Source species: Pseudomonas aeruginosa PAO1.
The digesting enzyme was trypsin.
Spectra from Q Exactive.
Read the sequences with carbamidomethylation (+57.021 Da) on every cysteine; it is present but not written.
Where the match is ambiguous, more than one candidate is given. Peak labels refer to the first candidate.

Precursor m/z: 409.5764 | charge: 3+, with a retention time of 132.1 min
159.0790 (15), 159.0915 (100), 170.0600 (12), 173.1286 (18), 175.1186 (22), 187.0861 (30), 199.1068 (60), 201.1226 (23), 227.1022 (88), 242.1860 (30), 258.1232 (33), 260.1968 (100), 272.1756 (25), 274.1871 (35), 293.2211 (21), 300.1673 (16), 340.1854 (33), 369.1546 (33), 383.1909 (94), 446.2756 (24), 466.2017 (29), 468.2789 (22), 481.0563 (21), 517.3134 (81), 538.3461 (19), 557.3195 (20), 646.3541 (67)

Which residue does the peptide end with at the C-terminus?
Lysine (K)

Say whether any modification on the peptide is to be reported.
The answer is no.

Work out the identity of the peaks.
y(2) +LK 260.20; y(3) +W 446.28; y(4) +A 517.31; y(5) +E 646.35; y(9) 2+ 557.32; b(2) +LK 242.19; b(4) +PE 468.28; internal PE-CO 199.11; internal PE 227.10; internal AW 258.12; internal PEI 340.19; imm W 159.09

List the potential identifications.
LKPEIEAWLK 99%

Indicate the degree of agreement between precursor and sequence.
The mass error is +0.3 ppm, as the calculated m/z is 409.5763.

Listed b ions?
b2 and b4.